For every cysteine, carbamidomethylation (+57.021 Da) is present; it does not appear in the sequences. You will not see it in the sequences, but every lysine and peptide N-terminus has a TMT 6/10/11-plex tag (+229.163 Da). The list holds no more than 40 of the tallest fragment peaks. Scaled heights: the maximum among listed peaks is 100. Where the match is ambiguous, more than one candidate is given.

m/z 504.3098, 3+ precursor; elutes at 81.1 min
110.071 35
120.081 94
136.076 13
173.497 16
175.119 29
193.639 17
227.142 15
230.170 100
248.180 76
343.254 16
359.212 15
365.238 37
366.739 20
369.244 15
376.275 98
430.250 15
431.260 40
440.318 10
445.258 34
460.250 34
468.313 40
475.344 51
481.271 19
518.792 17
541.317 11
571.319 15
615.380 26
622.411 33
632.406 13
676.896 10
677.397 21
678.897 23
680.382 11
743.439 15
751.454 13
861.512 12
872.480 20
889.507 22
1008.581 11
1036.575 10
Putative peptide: RVFQEFVK (99%)
Mods: only the fixed ones
Formula: C66[13C]8H117N15[15N]2O16
Explained intensity: 56%
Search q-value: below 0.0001
Measured neutral mass: 1509.908 Da
Stretches of unproven order: V2-F3
Ions assigned: 376.275 = y1, 475.344 = y2, 622.411 = y3, 751.454 = y4, 193.639 = b1(2+), 632.406 = b3, 889.507 = b5, 445.258 = b5(2+), 1036.575 = b6, 518.792 = b6(2+), 468.313 = b2-17, 615.380 = b3-17, 743.439 = b4-17, 872.480 = b5-17, 861.512 = a5, 1008.581 = a6, 120.081 = imm. F, 230.170 = whole tag

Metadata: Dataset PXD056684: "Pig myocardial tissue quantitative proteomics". Species sampled: Sus scrofa domesticus. Experimental condition: strain: Large White; material: myocardial tissue. Peptides were generated by digestion with trypsin. For these measurements the instrument was Orbitrap Fusion and fragmentation was done by HCD.